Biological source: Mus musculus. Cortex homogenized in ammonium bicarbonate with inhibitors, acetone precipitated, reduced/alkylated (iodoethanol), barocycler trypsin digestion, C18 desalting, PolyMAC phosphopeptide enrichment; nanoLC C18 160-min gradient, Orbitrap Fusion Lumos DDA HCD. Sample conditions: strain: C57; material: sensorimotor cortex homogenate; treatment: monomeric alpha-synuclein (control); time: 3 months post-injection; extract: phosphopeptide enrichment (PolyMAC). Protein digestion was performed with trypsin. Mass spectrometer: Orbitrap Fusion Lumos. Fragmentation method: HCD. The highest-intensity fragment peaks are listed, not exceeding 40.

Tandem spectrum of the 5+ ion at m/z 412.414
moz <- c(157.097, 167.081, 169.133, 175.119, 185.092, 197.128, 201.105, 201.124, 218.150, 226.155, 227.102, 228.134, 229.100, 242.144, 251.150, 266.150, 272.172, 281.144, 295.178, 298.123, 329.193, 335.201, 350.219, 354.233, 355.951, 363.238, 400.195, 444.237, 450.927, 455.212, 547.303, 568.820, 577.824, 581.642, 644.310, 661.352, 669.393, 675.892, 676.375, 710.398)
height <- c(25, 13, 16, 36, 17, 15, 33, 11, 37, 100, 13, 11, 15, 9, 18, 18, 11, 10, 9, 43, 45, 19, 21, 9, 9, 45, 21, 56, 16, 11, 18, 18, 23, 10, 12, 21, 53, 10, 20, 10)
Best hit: SPMPKS[Phospho]PVEEVKPKPEAK [65%]; or S[Phospho]PMPKSPVEEVKPKPEAK [25%]
Species: Mus musculus; Precursor neutral mass: 2057.034 Da
Labelled peaks (best match): 157.10: a2 | 167.08: b2-H2O | 185.09: b2 | 201.12: y2-NH3 | 218.15: y2 | 298.12: b3-H2O | 335.20: y6 2+ | 450.93: y12 3+ | 455.21: int(PVEE) | 568.82: y10-H2O 2+ | 577.82: y10 2+ | 581.64: y15 3+ | 669.39: y6 | 675.89: y12 2+ | 710.40: y13-H3PO4 2+